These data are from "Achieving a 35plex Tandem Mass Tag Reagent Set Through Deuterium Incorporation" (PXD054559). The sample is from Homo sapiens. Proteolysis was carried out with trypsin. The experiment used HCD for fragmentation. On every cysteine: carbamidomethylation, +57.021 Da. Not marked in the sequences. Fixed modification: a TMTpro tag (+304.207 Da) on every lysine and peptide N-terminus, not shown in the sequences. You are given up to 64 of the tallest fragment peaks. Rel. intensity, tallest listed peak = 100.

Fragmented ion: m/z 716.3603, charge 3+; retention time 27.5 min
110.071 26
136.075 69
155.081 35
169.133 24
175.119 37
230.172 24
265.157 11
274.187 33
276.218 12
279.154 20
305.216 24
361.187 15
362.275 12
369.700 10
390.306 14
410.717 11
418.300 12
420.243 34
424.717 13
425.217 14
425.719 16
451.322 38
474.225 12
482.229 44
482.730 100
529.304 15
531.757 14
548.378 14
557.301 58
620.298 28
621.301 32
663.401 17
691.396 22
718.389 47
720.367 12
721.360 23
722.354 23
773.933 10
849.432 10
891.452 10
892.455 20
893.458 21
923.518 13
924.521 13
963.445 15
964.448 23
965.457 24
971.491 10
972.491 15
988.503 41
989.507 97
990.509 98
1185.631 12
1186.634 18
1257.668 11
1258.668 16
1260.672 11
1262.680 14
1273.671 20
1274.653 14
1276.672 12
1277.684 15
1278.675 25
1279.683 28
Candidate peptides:
  DHYQDPVPGITPSSSSR (confidence 0.99)
Chemical formula: C86[13C]7H144N24[15N]2O32
Mass error: -1.2 ppm
Matched intensity: 30%
Cleavages seen: 10 of 16
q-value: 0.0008
Protein match: Transcription elongation factor SPT6 (SUPT6H, Q7KZ85)
Taxon: Homo sapiens
Precursor neutral mass: 2146.059 Da
Order not fixed by the main ion series: P6-V7, G9-I10, P12-S16
Ions assigned: 175.119 y1; 620.298 y6; 721.360 y7; 891.452 y9; 988.503 y10; 420.243 b1; 557.301 b2; 279.154 b2^2+; 720.367 b3; 424.717 b4^2+; 963.445 b5; 482.229 b5^2+; 971.491 y10-NH3; 529.304 a2; 110.071 immonium H; 136.075 immonium Y; 305.216 tag ion